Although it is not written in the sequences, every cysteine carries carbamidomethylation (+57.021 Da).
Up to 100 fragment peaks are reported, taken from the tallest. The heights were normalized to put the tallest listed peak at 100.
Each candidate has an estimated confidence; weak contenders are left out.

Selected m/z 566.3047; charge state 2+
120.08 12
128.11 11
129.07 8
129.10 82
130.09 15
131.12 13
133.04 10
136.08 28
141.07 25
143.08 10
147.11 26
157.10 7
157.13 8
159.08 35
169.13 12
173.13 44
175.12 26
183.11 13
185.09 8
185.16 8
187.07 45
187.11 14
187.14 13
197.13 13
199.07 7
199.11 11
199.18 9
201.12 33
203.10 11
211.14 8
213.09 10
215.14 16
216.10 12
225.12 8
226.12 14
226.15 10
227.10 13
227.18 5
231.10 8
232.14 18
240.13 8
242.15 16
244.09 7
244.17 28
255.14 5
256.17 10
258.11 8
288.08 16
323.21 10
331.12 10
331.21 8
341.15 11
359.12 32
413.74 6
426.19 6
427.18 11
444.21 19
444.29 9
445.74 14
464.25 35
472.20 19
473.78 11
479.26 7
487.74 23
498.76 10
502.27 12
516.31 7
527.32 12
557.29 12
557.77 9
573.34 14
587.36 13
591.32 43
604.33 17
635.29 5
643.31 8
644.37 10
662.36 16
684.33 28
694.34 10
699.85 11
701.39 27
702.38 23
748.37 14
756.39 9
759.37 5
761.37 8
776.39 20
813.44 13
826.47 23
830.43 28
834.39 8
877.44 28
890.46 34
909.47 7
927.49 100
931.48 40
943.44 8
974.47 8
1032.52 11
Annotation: 175.12 = y1, 232.14 = y2, 331.21 = y3, 444.29 = y4, 573.34 = y5, 701.39 = y6, 830.43 = y7, 931.48 = y8, 1032.52 = y9, 201.12 = b2, 183.11 = b2-H2O, 173.13 = a2, 557.29 = p-H2O++
Rank 1: VTTEQELVGR
Probability: 0.99
PTMs: none
Share of listed intensity explained: 17%
Bond coverage: 9 of 9
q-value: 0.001
Neutral mass: 1130.595 Da
Cleavage: one end was not made by the enzyme
Order not shown by the fragments: none

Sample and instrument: Digestion of the proteins employed trypsin. The spectra were recorded with HCD fragmentation.